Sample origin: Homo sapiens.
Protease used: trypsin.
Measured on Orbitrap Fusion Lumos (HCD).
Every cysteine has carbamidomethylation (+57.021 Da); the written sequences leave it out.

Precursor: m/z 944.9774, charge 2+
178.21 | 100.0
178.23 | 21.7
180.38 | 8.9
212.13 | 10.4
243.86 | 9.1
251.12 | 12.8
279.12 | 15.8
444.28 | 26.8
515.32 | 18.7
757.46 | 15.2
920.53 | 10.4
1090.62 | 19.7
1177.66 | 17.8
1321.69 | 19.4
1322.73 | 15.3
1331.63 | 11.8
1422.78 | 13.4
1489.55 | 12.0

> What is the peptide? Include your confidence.
MFTSTGSSGLYK(+114.04)APLSK
Est. probability: 99%
Competing matches: none close

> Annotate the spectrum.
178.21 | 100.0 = ?
178.23 | 21.7 = ?
180.38 | 8.9 = ?
212.13 | 10.4 = ?
243.86 | 9.1 = ?
251.12 | 12.8 = a2
279.12 | 15.8 = b2
444.28 | 26.8 = y4
515.32 | 18.7 = y5
757.46 | 15.2 = y6
920.53 | 10.4 = ?
1090.62 | 19.7 = y9
1177.66 | 17.8 = y10
1321.69 | 19.4 = y12
1322.73 | 15.3 = ?
1331.63 | 11.8 = ?
1422.78 | 13.4 = ?
1489.55 | 12.0 = ?

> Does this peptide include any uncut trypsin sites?
None.

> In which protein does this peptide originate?
Ubiquitin-associated domain-containing protein 2 (UBAC2, Q8NBM4), residues 1 to 17.

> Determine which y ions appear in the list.
y4, y5, y6, y9, y10 and y12.